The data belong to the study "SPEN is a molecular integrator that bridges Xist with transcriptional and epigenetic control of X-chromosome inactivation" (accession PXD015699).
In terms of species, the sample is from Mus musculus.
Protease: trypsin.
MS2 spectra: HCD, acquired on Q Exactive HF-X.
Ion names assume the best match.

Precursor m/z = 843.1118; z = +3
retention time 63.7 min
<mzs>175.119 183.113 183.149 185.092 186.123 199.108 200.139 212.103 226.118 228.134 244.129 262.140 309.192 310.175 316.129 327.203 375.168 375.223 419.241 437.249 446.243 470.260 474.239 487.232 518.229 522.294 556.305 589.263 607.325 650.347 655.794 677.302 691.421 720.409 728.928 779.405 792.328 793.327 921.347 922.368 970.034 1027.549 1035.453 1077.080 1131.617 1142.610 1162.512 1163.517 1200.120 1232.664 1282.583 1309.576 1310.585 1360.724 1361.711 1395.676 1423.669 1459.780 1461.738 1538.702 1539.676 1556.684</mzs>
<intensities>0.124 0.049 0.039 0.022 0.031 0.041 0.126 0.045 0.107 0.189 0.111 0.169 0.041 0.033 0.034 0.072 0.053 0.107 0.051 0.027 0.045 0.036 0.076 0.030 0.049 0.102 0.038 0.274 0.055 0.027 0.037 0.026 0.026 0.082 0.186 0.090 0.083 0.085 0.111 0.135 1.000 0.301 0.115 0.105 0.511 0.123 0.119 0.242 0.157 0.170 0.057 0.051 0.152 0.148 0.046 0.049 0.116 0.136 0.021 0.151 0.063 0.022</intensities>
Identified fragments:
mz,ion
175.119,y1
226.118,b2-H2O
244.129,b2
375.168,b3
446.243,a4
474.239,b4
589.263,b5
720.409,y12-NH3++
728.928,y12++
970.034,y17++
1027.549,y18++
1077.080,y19++
1142.610,y20++
1200.120,y21++
Best candidate: KDMVDPVNGDTLTERDIIVLQR, probability 90%
Mods: none | Molecular formula: C107H183N31O37S | Precursor mass error: +0.9 ppm | Intensity explained: 40% | Backbone bonds with an ion: 7 of 21 | Source protein: Nitric oxide synthase-interacting protein (Nosip, Q9D6T0) | Position in protein: 257-278 | Residues the ladder does not order: P6-D10, T11-Q21